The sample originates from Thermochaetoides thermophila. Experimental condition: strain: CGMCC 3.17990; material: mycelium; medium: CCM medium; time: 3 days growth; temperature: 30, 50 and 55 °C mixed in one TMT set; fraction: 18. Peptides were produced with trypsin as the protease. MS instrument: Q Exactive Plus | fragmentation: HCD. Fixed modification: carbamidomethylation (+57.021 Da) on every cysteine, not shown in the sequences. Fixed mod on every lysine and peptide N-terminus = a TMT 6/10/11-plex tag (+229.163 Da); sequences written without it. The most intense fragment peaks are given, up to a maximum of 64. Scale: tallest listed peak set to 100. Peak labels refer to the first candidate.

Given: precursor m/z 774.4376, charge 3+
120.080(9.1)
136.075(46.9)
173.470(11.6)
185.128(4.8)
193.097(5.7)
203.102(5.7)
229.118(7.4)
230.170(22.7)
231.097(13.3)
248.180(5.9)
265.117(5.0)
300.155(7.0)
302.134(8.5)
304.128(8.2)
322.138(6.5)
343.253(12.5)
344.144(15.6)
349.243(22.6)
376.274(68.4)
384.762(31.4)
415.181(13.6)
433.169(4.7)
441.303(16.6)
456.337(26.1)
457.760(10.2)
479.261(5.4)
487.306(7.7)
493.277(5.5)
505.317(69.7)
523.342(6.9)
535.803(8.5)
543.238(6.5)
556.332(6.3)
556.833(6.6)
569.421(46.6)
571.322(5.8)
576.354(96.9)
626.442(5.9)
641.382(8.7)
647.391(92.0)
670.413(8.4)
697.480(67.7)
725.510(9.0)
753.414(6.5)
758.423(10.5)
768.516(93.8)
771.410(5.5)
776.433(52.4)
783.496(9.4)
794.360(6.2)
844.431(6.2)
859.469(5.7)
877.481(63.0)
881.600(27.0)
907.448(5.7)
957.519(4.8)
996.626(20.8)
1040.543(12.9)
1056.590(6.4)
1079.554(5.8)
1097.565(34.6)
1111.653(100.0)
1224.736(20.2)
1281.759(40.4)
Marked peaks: y1 at 376.27, y2 at 505.32, y3 at 576.35, y4 at 647.39, y5 at 776.43, y6 at 877.48, y7 at 1040.54, y8 at 1097.57, b1 at 343.25, b2 at 456.34, b3 at 569.42, b4 at 697.48, b5 at 768.52, b6 at 881.60, b7 at 996.63, b8 at 1111.65, b9 at 1224.74, b10 at 1281.76, y2-H2O at 487.31, y5-H2O at 758.42, y6-H2O at 859.47, y8-H2O at 1079.55, internal AL at 185.13, internal TE-CO at 203.10, internal LD at 229.12, internal TE at 231.10, internal YT at 265.12, internal ALD at 300.16, internal TEA at 302.13, internal GYT-H2O at 304.13, internal GYT at 322.14, internal LDD at 344.14, internal ALDD at 415.18, imm. Y at 136.08, intact tag at 230.17
Top candidate: ILIQALDDLGYTEAAEK (0.99)
Monoisotopic mass: 2320.2932 Da; Precursor mass error: -0.9 ppm; Matched intensity: 82%; Cleavages seen: 16 of 16; Protein match: CTLH domain-containing protein (CTHT_0061820, G0SFF1); Residues: 264-280; Precursor neutral mass: 2320.291 Da; Order not shown by the fragments: none